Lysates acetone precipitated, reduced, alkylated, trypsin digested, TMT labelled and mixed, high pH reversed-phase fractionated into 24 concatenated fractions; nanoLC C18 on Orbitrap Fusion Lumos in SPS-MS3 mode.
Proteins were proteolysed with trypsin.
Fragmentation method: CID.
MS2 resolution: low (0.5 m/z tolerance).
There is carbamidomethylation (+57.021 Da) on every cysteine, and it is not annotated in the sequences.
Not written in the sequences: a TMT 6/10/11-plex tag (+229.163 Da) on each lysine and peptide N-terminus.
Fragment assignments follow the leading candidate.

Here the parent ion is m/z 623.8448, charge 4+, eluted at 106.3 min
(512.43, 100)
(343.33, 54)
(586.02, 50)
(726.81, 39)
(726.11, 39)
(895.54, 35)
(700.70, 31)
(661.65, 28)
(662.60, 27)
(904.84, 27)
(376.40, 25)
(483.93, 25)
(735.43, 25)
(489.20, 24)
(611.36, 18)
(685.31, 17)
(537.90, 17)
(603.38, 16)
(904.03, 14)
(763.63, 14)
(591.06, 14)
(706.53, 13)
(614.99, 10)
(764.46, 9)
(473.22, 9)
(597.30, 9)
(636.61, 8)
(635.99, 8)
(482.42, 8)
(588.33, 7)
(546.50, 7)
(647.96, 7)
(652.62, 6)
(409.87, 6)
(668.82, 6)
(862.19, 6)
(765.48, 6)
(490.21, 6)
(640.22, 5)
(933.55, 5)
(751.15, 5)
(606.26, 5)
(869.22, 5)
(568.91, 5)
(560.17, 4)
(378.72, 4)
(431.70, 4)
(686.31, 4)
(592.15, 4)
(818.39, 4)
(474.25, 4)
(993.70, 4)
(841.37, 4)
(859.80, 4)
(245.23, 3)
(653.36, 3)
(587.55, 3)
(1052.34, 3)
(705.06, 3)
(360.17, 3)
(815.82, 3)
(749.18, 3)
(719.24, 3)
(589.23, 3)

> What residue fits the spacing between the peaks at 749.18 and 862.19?
The difference is 113.01, which corresponds to leucine or isoleucine (L/I), residue mass 113.08.

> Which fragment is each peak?
343.33,y(4)++
376.40,y(1)
483.93,y(7)++
489.20,y(2)
490.21,y(2) isotope
512.43,y(8)++
586.02,y(9)++
588.33,y(3)
611.36,b(8)++
636.61,y(10)++
661.65,b(9)++
685.31,y(4)
686.31,y(4) isotope
700.70,y(11)++
726.11,b(10)-H2O++
735.43,b(10)++
749.18,b(4)
763.63,b(11)++
815.82,y(13)++
862.19,b(5)
895.54,b(14)-H2O++
904.84,b(14)++

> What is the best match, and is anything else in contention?
1. DMLCITEETFGPLAPVIK: almost certain

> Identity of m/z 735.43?
The peak at m/z 735.43 belongs to b(10)++, i.e. the first 10 residues (DMLCITEETF), charge 2+.